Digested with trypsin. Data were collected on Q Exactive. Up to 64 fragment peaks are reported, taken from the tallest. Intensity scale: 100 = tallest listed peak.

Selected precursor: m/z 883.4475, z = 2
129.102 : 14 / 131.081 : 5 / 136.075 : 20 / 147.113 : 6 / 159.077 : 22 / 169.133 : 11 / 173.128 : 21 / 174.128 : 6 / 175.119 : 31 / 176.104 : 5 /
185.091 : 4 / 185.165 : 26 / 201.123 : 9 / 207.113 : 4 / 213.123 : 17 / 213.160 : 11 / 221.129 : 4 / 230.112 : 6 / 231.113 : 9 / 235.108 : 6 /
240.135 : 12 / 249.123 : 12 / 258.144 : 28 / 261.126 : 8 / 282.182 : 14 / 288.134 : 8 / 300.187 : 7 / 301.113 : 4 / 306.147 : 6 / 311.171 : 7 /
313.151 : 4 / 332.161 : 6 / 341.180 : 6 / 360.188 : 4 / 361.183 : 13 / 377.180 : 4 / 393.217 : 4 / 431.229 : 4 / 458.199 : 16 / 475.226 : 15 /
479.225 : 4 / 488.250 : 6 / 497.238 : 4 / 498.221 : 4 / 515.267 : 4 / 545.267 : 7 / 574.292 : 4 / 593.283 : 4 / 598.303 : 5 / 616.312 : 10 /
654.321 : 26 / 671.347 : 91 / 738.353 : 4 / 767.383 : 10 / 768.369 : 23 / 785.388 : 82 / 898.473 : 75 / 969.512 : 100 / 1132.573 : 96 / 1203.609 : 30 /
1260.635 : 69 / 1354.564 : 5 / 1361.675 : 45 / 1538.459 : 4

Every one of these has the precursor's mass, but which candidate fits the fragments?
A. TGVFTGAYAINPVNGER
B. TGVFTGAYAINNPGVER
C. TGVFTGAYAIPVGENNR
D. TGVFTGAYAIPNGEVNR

Choice A (TGVFTGAYAINPVNGER).

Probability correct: 0.99
Annotation: 969.512 y9; 1132.573 y10; 671.347 y6; 785.388 y7; 898.473 y8; 1260.635 y12; 1361.675 y13; 175.119 y1; 1203.609 y11; 258.144 b3; 654.321 y6-NH3; 768.369 y7-NH3; 159.077 b2; 136.075 imm(Y); 458.199 y4-NH3; 475.226 y4; 361.183 y3; 249.123 int(FT); 240.135 b3-H2O; 616.312 b7-H2O; 767.383 y7-H2O; 231.113 int(FT-H2O); 288.134 int(FTG-H2O); 311.171 int(NPV); 545.267 b6-H2O; 306.147 int(FTG); 230.112 int(TGA); 235.108 int(AY); 488.250 b5-H2O; 131.081 a2; 301.113 int(NGE); 574.292 y5; 207.113 int(AY-CO); 221.129 int(FT-CO); 377.180 int(FTGA); 497.238 int(PVNGE)